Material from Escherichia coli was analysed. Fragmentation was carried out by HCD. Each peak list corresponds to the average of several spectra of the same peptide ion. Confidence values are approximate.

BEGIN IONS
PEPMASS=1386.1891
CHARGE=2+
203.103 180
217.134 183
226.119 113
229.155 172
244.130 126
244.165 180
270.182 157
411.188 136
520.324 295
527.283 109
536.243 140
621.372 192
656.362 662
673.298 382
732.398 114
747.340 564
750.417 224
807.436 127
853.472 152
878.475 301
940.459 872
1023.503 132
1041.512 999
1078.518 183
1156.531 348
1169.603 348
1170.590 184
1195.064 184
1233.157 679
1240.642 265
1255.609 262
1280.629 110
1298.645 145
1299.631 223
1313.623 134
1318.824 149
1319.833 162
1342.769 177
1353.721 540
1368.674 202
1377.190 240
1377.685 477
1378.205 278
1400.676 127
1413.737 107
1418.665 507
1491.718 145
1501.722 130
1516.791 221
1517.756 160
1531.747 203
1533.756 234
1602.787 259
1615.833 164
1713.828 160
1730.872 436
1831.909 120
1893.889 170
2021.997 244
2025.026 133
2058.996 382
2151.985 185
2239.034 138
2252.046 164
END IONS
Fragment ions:
mz,ion
940.459,y8
1353.721,b13
1418.665,y12
1377.685,precursor-NH3^2
1730.872,b16
673.298,y5
1169.603,b11
1156.531,y10
878.475,b9
520.324,b5
1378.205,precursor-NH3^2 13C
1240.642,b12
1255.609,y11
1602.787,y14
2021.997,y18
1377.190,precursor-H2O^2
750.417,b7
1516.791,b14
1531.747,y13
621.372,b6
1170.590,b11 13C
1195.064,y21^2
1893.889,y16
1615.833,b15
2252.046,y20
1713.828,b16-NH3
270.182,b3
536.243,y4
807.436,b8
1400.676,y12-H2O
1831.909,b17
732.398,b7-H2O
Shortlist: {"IVGIHTEGAYQAIYVDTPGLHMEEK": "very strong"}
Modifications: none
Elemental formula: C124H191N31O39S
Calculated monoisotopic mass: 2770.3636 Da
Share of listed intensity explained: 54%
Species: Escherichia coli
Order not shown by the fragments: I1-G3, Y10-Q11, P18-L20, M22-K25